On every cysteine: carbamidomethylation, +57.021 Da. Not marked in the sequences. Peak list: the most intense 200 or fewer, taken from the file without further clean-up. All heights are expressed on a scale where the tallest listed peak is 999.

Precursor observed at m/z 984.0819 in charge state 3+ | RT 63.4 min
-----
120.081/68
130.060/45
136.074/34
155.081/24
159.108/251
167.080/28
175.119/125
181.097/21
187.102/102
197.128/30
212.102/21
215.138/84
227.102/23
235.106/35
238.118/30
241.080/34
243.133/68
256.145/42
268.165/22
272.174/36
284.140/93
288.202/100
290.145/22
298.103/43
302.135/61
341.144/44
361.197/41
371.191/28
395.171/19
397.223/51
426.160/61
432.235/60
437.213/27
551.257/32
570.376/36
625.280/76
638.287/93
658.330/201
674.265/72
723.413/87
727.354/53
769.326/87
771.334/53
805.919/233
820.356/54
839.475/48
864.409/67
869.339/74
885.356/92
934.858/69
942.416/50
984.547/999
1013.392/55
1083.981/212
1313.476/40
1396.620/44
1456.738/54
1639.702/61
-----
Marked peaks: 120.081 imm. F, 175.119 y1, 215.138 a2, 227.102 int(EP), 243.133 b2, 256.145 int(PW-CO), 284.140 int(PW), 361.197 y2, 371.191 b3, 397.223 int(PWI), 432.235 y3, 625.280 y10-H3PO4++, 658.330 y5, 674.265 y10++, 727.354 y6-H3PO4, 820.356 y14-H3PO4++, 864.409 y7-H3PO4, 869.339 y14++, 934.858 y15++, 942.416 y16-H3PO4++, 1083.981 y18-H3PO4++, 1396.620 y11-H3PO4, 1639.702 y14-H3PO4
Proposed peptide: LEQGEEPWIMGGEFPCQHS[+79.9663]PEAWR
Assignment confidence: 0.99
Alternatives: none
Chemical formula: C127H181N34O42PS2
Monoisotopic mass: 2949.2252 Da
Precursor mass error: -0.4 ppm
Protein match: RB-associated KRAB zinc finger protein (RBAK, Q9NYW8)
Location: 60-83
Observed mass: 2949.224 Da
Residues whose order the peaks leave open: L1-E2, G4-I9, G11-F14, P15-S19, P20-E21

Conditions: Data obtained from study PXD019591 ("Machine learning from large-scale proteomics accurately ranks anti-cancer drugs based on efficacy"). Biological source: Homo sapiens. Sample details: material: cancer cell line. The digesting enzyme was trypsin. MS instrument: Q Exactive Plus.